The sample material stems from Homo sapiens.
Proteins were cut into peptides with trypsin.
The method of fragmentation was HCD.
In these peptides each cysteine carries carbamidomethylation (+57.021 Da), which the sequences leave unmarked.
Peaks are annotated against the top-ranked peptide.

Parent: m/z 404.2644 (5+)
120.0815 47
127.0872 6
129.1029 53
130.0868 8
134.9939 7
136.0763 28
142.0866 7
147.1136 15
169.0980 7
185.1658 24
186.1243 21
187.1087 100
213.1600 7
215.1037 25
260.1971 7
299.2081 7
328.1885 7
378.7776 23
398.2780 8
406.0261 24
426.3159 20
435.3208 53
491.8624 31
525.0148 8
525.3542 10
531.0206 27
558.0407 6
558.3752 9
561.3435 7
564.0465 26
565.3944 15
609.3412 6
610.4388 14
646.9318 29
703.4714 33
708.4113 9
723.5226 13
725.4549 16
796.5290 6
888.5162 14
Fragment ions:
| m/z | ion |
|---|---|
| 147.1136 | y1 |
| 260.1971 | y2 |
| 378.7776 | y6^2+ |
| 435.3208 | y7^2+ |
| 491.8624 | y8^2+ |
| 565.3944 | y9^2+ |
| 646.9318 | y10^2+ |
| 703.4714 | y11^2+ |
| 531.0206 | y13^3+ |
| 564.0465 | y14^3+ |
| 215.1037 | b2 |
| 328.1885 | b3 |
| 725.4549 | b7 |
| 888.5162 | b8 |
| 129.1029 | y1-H2O |
| 130.0868 | y1-NH3 |
| 187.1087 | a2 |
| 185.1658 | internal-VI-CO |
| 186.1243 | internal-GK |
| 213.1600 | internal-VI |
| 299.2081 | internal-GKI |
| 398.2780 | internal-IVGK |
| 120.0815 | imm F |
| 136.0763 | imm Y |
Candidates, best first:
  DVIVGKIYFLLVRIKIK | almost certain, 99%
Modified residues: none | Elemental formula: C99H169N23O21 | Calculated monoisotopic mass: 2016.2863 Da | Observed mass: 2016.286 Da | Residues the ladder does not order: D1-V2, G5-K6, V12-K15